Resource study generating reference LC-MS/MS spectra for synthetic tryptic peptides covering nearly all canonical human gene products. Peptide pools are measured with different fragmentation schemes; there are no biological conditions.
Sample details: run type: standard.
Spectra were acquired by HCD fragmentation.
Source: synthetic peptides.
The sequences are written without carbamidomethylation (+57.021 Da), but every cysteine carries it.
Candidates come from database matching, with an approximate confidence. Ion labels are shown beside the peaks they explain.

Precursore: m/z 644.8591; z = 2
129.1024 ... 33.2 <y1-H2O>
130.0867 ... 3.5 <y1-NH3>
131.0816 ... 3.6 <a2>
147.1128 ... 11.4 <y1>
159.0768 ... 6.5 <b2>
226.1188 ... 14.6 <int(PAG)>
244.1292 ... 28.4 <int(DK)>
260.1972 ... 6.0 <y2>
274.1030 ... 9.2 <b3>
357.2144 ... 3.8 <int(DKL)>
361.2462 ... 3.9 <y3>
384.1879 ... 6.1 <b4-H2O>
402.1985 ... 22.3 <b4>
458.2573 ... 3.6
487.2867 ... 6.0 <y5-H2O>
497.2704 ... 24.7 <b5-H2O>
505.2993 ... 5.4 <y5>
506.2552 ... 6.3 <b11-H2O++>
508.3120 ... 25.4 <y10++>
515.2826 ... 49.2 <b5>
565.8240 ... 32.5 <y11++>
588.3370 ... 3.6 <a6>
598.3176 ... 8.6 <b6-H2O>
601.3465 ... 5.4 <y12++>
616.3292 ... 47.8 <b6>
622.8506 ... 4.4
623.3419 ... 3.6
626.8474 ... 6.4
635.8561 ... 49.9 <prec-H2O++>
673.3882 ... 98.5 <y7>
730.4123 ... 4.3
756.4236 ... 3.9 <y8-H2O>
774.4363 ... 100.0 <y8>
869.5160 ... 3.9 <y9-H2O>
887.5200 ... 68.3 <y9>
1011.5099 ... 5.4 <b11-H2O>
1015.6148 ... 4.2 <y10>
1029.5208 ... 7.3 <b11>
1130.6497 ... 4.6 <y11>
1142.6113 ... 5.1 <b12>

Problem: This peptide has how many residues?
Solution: It contains 13 residues.

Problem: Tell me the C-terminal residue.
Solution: Lysine (K)

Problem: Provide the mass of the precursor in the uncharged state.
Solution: 1287.704 Da, found by subtracting 1.00728 from the m/z and multiplying the difference by 2.

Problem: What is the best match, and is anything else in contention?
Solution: SADKLTPAGSTIK
Certainty: 99%
Next best: none found